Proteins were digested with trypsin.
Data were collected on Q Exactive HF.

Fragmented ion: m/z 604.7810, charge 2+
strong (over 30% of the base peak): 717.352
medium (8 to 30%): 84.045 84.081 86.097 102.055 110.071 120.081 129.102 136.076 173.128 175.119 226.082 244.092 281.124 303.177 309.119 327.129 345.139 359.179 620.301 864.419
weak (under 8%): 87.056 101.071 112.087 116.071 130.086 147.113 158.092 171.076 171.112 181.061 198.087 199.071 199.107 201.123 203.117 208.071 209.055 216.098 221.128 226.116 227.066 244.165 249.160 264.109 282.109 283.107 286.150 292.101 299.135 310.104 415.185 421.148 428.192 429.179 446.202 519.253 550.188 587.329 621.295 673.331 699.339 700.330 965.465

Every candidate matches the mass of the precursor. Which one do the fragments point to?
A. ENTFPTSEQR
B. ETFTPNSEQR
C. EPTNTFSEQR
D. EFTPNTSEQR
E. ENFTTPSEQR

Best fit: A

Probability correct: 0.99
What each peak is: 175.119 [y1], 303.177 [y2], 519.253 [y4], 620.301 [y5], 717.352 [y6], 359.179 [y6++], 864.419 [y7], 965.465 [y8], 244.092 [b2], 345.139 [b3], 158.092 [y1-NH3], 286.150 [y2-NH3], 699.339 [y6-H2O], 700.330 [y6-NH3], 226.082 [b2-H2O], 227.066 [b2-NH3], 327.129 [b3-H2O], 102.055 [a1], 216.098 [a2], 171.112 [internal PT-CO], 199.107 [internal PT], 415.185 [internal PTSE], 84.045 [imm. E-H2O], 87.056 [imm. N], 101.071 [imm. Q], 112.087 [imm. R-NH3], 120.081 [imm. F]